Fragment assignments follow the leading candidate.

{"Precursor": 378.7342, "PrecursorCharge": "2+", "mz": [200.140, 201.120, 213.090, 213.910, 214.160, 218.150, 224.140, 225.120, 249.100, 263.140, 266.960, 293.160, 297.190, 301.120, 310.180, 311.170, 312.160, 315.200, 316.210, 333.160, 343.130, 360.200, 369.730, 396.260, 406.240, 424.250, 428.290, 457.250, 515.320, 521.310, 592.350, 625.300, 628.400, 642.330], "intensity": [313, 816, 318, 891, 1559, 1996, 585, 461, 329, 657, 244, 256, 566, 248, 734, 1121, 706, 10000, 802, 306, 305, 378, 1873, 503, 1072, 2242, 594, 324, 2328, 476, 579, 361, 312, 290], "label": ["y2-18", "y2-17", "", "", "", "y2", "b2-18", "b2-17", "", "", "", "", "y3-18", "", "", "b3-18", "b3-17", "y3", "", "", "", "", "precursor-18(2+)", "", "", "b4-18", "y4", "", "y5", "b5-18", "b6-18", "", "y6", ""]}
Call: QISLPAK (confident)
Intensity explained: 72%; Bonds covered: 5 of 6; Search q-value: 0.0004; Observed mass: 755.454 Da

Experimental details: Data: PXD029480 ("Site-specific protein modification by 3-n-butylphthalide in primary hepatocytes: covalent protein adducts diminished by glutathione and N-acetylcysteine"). Organism(s): Rattus norvegicus. Protein digestion was performed with trypsin. Instrument used: Q Exactive HF-X.